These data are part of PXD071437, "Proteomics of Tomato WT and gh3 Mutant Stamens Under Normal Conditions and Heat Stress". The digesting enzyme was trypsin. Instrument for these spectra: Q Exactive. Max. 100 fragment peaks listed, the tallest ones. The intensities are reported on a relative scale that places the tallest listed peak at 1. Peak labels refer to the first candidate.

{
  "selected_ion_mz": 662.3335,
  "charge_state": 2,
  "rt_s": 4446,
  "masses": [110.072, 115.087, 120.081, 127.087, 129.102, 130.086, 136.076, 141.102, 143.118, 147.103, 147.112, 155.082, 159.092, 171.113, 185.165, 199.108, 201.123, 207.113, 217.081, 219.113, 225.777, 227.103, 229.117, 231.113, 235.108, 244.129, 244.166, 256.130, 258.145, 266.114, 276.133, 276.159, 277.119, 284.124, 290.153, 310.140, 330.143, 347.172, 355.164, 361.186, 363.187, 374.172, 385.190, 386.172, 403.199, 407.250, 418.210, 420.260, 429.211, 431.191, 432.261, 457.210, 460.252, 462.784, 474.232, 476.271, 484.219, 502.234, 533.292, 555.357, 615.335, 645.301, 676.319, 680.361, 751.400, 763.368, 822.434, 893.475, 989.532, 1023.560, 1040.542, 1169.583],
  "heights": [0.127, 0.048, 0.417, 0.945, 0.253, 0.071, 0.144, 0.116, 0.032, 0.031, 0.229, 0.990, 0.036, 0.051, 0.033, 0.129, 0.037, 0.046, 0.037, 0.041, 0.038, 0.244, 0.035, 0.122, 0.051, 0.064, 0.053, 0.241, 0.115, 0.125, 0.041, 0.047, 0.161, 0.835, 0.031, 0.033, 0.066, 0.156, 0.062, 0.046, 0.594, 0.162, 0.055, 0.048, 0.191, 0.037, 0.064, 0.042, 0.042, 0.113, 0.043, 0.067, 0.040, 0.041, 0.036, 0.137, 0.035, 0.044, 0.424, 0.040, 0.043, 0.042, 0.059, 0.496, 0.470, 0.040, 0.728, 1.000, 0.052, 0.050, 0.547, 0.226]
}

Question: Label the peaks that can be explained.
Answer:
  147.11 y1 +K
  276.16 y2 +E
  363.19 y3 +S
  476.27 y4 +I
  533.29 y5 +G
  680.36 y6 +F
  751.40 y7 +A
  822.43 y8 +A
  893.48 y9 +A
  1040.54 y10 +F
  1169.58 y11 +E
  155.08 b2 +GP
  284.12 b3 +E
  431.19 b4 +F
  502.23 b5 +A
  129.10 y1-H2O
  130.09 y1-NH3
  258.15 y2-H2O
  266.11 b3-H2O
  484.22 b5-H2O
  127.09 a2
  256.13 a3
  403.20 a4
  474.23 a5
  143.12 int(GI-CO)
  171.11 int(GI)
  199.11 int(PE-CO)
  201.12 int(IS)
  217.08 int(SE)
  219.11 int(FA)
  227.10 int(PE)
  276.13 int(AFG)
  277.12 int(EF)
  290.15 int(FAA)
  347.17 int(AAFG)
  361.19 int(FAAA)
  374.17 int(PEF)
  120.08 Imm-F

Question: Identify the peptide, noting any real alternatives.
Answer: GPEFAAAFGISEK, probability 0.99

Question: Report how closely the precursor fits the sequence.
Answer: The calculated value is m/z 662.3326, and the resulting error is +1.3 ppm.